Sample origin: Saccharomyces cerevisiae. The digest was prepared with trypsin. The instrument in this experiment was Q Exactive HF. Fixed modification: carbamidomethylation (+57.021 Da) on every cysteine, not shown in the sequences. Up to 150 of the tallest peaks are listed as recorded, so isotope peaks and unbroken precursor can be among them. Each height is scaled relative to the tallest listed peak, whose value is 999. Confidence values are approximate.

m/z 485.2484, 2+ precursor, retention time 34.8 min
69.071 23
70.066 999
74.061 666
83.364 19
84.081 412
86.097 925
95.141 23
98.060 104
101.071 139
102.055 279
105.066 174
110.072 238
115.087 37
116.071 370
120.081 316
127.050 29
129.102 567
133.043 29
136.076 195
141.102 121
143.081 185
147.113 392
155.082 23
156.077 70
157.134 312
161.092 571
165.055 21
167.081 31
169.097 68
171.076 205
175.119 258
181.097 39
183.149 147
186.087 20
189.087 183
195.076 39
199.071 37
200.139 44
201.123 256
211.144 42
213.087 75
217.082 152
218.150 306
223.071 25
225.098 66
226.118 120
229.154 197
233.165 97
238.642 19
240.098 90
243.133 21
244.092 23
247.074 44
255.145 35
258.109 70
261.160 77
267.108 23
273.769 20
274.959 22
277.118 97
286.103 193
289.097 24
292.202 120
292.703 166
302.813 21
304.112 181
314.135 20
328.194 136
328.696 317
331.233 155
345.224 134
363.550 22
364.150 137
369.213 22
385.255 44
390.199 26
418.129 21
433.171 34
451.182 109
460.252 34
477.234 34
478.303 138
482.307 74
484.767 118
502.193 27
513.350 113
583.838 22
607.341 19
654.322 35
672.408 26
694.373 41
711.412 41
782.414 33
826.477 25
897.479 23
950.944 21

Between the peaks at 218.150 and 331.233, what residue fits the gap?
Between the peaks lies a gap of 113.083, matching leucine or isoleucine (L/I), for which the residue mass is 113.084.

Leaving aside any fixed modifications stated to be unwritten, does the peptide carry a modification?
No.

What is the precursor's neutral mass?
M = (m/z − 1.00728) × 2 = 968.482 Da.

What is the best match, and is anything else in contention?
{"TSSSEFLAK": "confident, 99%"}

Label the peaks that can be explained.
74.06 -> a1; 84.08 -> immonium K-NH3; 86.10 -> immonium L/I; 102.06 -> immonium E; 120.08 -> immonium F; 129.10 -> y1-H2O; 147.11 -> y1; 161.09 -> a2; 171.08 -> b2-H2O; 189.09 -> b2; 200.14 -> y2-H2O; 201.12 -> y2-NH3; 218.15 -> y2; 258.11 -> b3-H2O; 286.10 -> SSE-H2O internal; 304.11 -> SSE internal; 331.23 -> y3; 364.15 -> SEF internal; 390.20 -> EFL internal; 451.18 -> SSEF internal; 477.23 -> SEFL internal; 478.30 -> y4; 607.34 -> y5; 694.37 -> y6

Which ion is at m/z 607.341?
At m/z 607.341 the ion is y5, which denotes the last 5 residues (EFLAK), charge 1+.

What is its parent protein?
Congo red hypersensitive protein 2 (UTR2, P32623), residues 318 to 326.

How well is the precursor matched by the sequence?
Calculated m/z 485.2480 implies an error of +0.8 ppm.

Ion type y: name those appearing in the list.
y1, y2, y3, y4, y5 and y6.